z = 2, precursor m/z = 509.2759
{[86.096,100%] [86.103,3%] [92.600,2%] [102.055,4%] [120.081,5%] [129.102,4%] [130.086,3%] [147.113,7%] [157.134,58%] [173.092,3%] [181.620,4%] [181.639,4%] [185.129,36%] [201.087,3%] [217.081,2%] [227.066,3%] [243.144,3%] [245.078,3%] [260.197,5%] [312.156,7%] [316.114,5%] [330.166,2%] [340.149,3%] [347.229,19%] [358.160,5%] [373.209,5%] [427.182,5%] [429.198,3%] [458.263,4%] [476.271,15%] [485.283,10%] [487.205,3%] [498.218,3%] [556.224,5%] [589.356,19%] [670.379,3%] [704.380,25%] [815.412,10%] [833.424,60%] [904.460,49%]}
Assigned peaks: y(1) 147.113; y(2) 260.197; y(3) 347.229; y(4) 476.271; y(5) 589.356; y(6) 704.380; y(7) 833.424; y(8) 904.460; b(2) 185.129; b(4) 429.198; y(1)-18 129.102; y(1)-17 130.086; y(4)-18 458.263; y(7)-18 815.412; a(2) 157.134; AE-28 internal 173.092; AE internal 201.087; ES internal 217.081; ED-18 internal 227.066; ED internal 245.078; IES-18 internal 312.156; AED internal 316.114; IES internal 330.166; EDI-18 internal 340.149; EDI internal 358.160; EDIE internal 487.205; imm. L/I 86.096; imm. E 102.055
First choice: LAEDIESLK
Confidence: 99%
Not ruled out: n/a
Formula: C44H76N10O17
Precursor mass error: -1.7 ppm
Cleavages seen: 8 of 8
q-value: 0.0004
Neutral mass: 1016.537 Da
Specificity: one end was not made by the enzyme
Residues the ladder does not order: none

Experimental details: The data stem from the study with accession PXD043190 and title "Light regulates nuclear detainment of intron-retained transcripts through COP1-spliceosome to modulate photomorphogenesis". Taxon: Arabidopsis thaliana. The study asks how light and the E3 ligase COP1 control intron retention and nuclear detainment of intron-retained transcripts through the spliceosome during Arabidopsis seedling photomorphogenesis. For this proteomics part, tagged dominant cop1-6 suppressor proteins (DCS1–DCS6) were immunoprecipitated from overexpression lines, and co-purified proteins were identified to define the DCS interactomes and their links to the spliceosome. Experimental condition: genotype: DCS2 overexpression (YFP tag); treatment: immunoprecipitation bait DCS2 (YFP tag). Enzymatic digestion was performed using trypsin. For these measurements the instrument was Orbitrap Fusion and fragmentation was done by HCD.